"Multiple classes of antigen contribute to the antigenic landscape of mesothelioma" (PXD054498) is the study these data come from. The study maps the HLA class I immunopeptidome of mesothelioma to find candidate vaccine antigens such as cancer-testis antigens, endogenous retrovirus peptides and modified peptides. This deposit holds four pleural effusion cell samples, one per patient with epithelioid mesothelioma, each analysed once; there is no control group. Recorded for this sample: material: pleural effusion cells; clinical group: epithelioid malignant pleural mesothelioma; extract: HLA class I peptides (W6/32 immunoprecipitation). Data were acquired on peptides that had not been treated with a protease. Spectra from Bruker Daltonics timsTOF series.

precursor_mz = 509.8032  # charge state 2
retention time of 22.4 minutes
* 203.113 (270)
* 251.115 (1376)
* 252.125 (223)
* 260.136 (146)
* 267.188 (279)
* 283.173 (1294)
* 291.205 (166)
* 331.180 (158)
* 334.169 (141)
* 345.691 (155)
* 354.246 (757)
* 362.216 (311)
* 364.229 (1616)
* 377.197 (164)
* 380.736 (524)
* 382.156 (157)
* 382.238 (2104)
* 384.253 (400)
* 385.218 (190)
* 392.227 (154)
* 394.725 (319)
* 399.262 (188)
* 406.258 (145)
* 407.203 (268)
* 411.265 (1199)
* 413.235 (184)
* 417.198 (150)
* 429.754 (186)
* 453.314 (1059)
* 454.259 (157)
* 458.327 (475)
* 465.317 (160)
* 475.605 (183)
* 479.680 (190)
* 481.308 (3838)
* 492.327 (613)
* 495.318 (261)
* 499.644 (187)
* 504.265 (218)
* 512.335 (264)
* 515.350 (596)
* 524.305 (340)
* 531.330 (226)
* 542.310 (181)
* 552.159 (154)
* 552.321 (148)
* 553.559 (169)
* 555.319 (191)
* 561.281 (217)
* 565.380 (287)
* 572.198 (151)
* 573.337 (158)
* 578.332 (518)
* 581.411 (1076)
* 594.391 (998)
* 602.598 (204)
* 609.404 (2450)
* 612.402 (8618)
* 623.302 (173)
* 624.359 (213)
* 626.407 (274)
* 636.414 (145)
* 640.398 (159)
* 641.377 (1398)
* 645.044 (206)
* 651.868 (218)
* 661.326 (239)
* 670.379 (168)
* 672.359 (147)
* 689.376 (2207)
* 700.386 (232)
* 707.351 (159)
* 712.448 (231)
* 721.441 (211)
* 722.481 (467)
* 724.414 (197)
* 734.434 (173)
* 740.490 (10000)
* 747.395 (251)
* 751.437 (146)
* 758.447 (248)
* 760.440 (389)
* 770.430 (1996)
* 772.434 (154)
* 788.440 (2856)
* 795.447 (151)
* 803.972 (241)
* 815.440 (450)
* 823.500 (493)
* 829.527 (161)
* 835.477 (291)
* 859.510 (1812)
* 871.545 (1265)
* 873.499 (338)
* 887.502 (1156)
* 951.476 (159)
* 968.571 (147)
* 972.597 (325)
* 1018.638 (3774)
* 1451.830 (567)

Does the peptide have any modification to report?
No.

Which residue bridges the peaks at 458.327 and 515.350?
Gap: 57.023 | Match: glycine (G) | Residue mass: 57.021

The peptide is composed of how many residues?
It has 9 residues.

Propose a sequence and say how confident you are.
1. FMKPGKVVL: 99%

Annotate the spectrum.
251.115 (a2+), 260.136 (internal MK), 283.173 (internal KPG), 382.238 (internal PGKV), 384.253 (internal GKVV), 394.725 (b7++), 407.203 (b3+), 411.265 (internal KPGK), 458.327 (y4+), 481.308 (internal PGKVV), 504.265 (b4+), 515.350 (y5+), 561.281 (b5+), 612.402 (y6+), 672.359 (b6-NH3+), 689.376 (b6+), 740.490 (y7+), 760.440 (a7+), 770.430 (b7-H2O+), 788.440 (b7+), 859.510 (a8+), 871.545 (y8+), 887.502 (b8+)

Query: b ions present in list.
b3, b4, b5, b6, b7 and b8.

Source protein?
Large ribosomal subunit protein eL27 (RPL27, P61353), residues 4 to 12.